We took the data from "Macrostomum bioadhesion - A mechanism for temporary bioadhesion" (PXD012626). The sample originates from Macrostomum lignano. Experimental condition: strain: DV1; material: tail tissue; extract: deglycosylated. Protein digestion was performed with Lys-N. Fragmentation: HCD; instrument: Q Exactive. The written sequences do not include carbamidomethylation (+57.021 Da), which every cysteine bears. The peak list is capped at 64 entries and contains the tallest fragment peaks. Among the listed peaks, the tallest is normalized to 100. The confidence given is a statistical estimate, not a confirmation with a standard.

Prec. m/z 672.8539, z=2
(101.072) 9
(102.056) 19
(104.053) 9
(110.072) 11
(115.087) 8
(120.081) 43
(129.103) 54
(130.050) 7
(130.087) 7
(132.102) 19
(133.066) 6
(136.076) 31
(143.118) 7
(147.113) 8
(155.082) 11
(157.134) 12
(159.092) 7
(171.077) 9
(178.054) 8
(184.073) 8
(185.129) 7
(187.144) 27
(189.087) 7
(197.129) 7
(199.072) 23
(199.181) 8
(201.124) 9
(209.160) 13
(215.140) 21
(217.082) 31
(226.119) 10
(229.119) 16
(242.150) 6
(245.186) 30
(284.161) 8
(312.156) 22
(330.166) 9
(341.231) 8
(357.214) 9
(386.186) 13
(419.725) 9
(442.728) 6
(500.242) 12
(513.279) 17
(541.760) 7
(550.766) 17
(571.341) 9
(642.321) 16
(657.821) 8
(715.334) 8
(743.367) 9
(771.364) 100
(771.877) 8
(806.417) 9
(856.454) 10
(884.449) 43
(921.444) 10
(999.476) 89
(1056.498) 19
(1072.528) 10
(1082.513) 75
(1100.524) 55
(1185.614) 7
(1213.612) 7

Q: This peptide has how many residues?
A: Peptide length = 12 residues.

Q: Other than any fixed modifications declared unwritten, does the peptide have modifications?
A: No, none.

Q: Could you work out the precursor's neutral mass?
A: 1343.693 Da, i.e. (m/z − 1.00728) × 2.

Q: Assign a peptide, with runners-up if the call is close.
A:
  AIRGDEELDTLI [confident]

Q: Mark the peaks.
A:
imm(E) 102.056
y1 132.102
a2 157.134
b2 185.129
internal TL-CO 187.144
internal DT-CO 189.087
internal TL-H2O 197.129
internal DT-H2O 199.072
internal LD-CO 201.124
internal TL 215.140
internal DT 217.082
internal LD 229.119
y2 245.186
internal LDT-H2O 312.156
internal LDT 330.166
b3 341.231
b7²⁺ 386.186
b8²⁺ 442.728
b9²⁺ 500.242
b5 513.279
b10-H2O²⁺ 541.760
b10²⁺ 550.766
b6 642.321
a7 743.367
b7 771.364
a8 856.454
b8 884.449
b9 999.476
a10 1072.528
b10-H2O 1082.513
b10 1100.524
a11 1185.614
b11 1213.612

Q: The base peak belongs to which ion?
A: That peak, m/z 771.364, is b7: the first 7 residues (AIRGDEE), charge 1+.